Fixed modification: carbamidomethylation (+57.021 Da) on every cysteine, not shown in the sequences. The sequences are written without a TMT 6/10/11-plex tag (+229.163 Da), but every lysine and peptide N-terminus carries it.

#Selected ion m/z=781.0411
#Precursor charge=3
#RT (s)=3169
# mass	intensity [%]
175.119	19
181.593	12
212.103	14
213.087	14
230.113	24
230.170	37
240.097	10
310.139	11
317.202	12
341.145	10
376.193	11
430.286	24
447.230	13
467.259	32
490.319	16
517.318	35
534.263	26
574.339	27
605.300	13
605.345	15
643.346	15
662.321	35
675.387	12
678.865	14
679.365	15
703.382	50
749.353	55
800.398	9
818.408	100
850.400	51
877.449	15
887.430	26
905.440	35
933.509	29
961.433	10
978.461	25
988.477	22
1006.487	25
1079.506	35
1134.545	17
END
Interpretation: SLSGEDSTQQTQTSGASASNR
Probability: 0.99
Chemical formula: C88[13C]4H154N29[15N]O41 | Monoisotopic mass: 2340.0992 Da | Intensity explained: 80% | Backbone bonds with an ion: 19 of 20 | From protein: E3 ubiquitin-protein ligase RNF115 (RNF115, A0A287B0T0) | Neutral mass: 2340.101 Da
Annotated peaks: y1 (175.119) | y3 (376.193) | y4 (447.230) | y5 (534.263) | y6 (605.300) | y7 (662.321) | y8 (749.353) | y9 (850.400) | y10 (978.461) | y11 (1079.506) | b1 (317.202) | b2 (430.286) | b3 (517.318) | b4 (574.339) | b5 (703.382) | b6 (818.408) | b7 (905.440) | b8 (1006.487) | b9 (1134.545) | y10-NH3 (961.433) | b6-H2O (800.398) | b7-H2O (887.430) | b8-H2O (988.477) | a5 (675.387) | a7 (877.449) | internal TQ-H2O (212.103) | internal TQ (230.113) | tag ion (230.170)

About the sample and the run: The biological material was derived from Sus scrofa domesticus. Protease used: trypsin. Instrument: Orbitrap Fusion Lumos; fragmentation: HCD.